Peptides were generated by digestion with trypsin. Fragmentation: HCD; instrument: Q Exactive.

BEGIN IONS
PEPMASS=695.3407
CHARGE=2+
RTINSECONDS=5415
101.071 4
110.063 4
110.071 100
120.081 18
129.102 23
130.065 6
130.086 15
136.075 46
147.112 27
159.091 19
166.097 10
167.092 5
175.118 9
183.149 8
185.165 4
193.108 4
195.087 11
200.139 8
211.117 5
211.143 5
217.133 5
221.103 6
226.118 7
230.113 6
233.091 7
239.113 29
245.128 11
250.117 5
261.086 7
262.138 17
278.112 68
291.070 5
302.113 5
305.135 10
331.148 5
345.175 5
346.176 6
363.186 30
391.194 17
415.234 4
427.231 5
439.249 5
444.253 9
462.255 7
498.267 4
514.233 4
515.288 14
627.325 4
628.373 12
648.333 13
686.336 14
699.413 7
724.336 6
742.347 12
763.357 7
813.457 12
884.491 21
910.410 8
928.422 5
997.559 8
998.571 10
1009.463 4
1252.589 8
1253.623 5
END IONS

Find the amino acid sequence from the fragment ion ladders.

Given a precursor m/z of 695.3407 and a charge of 2+, the neutral mass equals 1388.667 Da.

y series, read from the C-terminus, beginning at water plus a proton (19.018):
y1 147.112: +128.094 = K
y2 262.138: +115.026 = D
y3 363.186: +101.048 = T
y4 462.255: +99.069 = V
y5 648.333: +186.078 = W
y6 763.357: +115.024 = D
What remains between the final y ion and the whole peptide (MH+)? 626.32 = a gap of unknown composition

b-ion ladder, read starting at the N-terminus, from a single proton (1.007):
b2 239.113: +238.106 = a gap that may be H + T (this step gives no order)
b4 514.233: +275.120 = a gap that may be F + Q, or K + M(+15.99) (this step gives no order)
b5 627.325: +113.092 = L/I
b6 742.347: +115.022 = D
b7 928.422: +186.075 = W

So far the sequence reads [gap 238.106][gap 275.120]LDWVTDK, with masses in place of the unread parts. Leu and Ile weigh the same, so both are written L.

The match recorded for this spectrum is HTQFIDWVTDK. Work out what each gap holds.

238.106 = HT (calculated 238.107)
275.120 = QF (calculated 275.127)
The peptide's calculated mass is 1388.672 Da.

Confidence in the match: near certain, 99%
Peak assignments:
| m/z | ion |
|---|---|
| 101.071 | imm. Q |
| 110.071 | imm. H |
| 120.081 | imm. F |
| 129.102 | y1-H2O |
| 130.086 | y1-NH3 |
| 147.112 | y1 |
| 159.091 | imm. W |
| 211.117 | a2 |
| 221.103 | b2-H2O |
| 230.113 | int. TQ |
| 239.113 | b2 |
| 262.138 | y2 |
| 302.113 | int. DW |
| 345.175 | y3-H2O |
| 363.186 | y3 |
| 462.255 | y4 |
| 514.233 | b4 |
| 627.325 | b5 |
| 648.333 | y5 |
| 686.336 | p-H2O^2 |
| 724.336 | b6-H2O |
| 742.347 | b6 |
| 763.357 | y6 |
| 910.410 | b7-H2O |
| 928.422 | b7 |